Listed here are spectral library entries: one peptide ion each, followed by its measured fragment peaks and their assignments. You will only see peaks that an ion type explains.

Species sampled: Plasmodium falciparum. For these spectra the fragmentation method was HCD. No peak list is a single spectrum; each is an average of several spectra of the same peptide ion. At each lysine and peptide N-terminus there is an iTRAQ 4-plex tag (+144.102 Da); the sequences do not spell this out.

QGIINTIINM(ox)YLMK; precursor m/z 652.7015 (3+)
136.0756	15	Y immonium
145.1069	10	intact tag
291.2152	100	y1+
415.2786	7	a3+
422.2563	20	y2+
443.2728	12	b3+
535.3395	14	y3+
556.3575	14	b4+
670.3996	14	b5+
698.4000	10	y4+
753.4358	10	b6-H2O+
771.4484	11	b6+
Posterior probability: 99%

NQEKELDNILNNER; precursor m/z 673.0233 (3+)
145.1087	16	intact tag
175.1187	9	y1+
228.1343	21	internal-NI
394.7280	8	b4++
402.2457	11	internal-EK
459.2506	41	b5++
515.7914	20	b6++
516.2523	10	b3+
532.2478	32	y4+
573.3058	100	b7++
621.8148	14	b8-NH3++
630.3260	79	b8++
645.3304	57	y5+
667.0159	11	parent-H2O+++
667.3495	45	parent-NH3+++
686.8682	18	b9++
758.4165	11	y6+
872.4581	39	y7+
987.4795	10	y8+
Posterior probability: 99%

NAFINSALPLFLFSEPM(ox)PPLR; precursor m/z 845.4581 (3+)
175.1194	11	y1+
183.1497	47	internal-LP-CO
211.1448	67	internal-LP
233.1656	15	internal-FI-CO
261.1605	10	internal-FI
358.2135	41	internal-PLF
449.2654	10	a3+
465.2830	21	y4-NH3+
471.2989	10	internal-LPLF
477.2595	40	b3+
482.3096	33	y4+
590.3430	36	b4+
662.4003	66	y6-CH4SO+
704.3871	25	b5+
726.3988	63	y6+
773.4092	22	b6-H2O+
791.4240	30	b6+
855.4421	19	y7+
862.4562	76	b7+
878.4759	46	y8-CH4SO+
942.4737	31	y8+
975.5418	100	b8+
1025.5433	50	y9-CH4SO+
1089.5438	25	y9+
1138.6279	18	y10-CH4SO+
1285.6964	13	y11-CH4SO+
Posterior probability: 99%